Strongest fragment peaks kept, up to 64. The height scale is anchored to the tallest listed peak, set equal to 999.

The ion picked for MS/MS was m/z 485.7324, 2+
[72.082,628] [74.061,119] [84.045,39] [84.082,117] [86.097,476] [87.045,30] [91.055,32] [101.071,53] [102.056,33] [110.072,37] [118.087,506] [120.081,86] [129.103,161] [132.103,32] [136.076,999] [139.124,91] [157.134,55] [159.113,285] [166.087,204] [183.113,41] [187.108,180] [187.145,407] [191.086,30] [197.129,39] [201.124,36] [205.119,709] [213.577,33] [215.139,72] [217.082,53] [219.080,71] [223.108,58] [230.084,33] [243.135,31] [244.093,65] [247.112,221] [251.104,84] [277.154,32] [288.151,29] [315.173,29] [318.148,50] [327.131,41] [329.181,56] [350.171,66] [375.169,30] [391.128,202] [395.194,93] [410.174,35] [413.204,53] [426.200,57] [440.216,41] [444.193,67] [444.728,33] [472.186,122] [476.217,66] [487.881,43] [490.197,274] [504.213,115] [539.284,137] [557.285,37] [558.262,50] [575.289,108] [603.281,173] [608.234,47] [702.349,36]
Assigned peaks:
mz,ion
118.087,y1 +V
205.119,y2 +S
247.112,b2 +VM[Oxidation]
318.148,b3 +A
375.169,b4 +G
490.197,b5 +D
603.281,b6 +I
187.108,y2-H2O
350.171,y3-H2O
183.113,b2-CH4SO
426.200,b5-CH4SO
472.186,b5-H2O
539.284,b6-CH4SO
702.349,b7-CH4SO
575.289,a6
191.086,internal M[Oxidation]A-CO
219.080,internal M[Oxidation]A
223.108,internal YS-CO
244.093,internal AGD
251.104,internal YS
277.154,internal IY
391.128,internal M[Oxidation]AGD
72.082,Imm-V
86.097,Imm-L/I
136.076,Imm-Y
Shortlist: {"VM[Oxidation]AGDIYSV": "99%"}
Molecular formula: C42H67N9O15S
Theoretical neutral mass: 969.4477 Da
Share of listed intensity explained: 65%
Backbone bonds with an ion: 7 of 8
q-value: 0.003
Protein: Perilipin-2 (PLIN2, Q99541)
Order taken from the database: V1-M2

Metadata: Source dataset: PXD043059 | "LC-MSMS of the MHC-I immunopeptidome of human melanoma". Source species: Homo sapiens. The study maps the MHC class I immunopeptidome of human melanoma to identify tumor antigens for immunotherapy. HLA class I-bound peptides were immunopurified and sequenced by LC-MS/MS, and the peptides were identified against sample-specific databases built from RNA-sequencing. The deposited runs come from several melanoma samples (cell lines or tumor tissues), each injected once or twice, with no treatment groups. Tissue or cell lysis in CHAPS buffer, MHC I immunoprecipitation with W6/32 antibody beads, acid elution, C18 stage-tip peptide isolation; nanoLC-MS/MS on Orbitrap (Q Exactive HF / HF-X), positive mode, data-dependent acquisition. Sample conditions: extract: MHC class I immunoprecipitated peptides. The samples were not digested with a protease.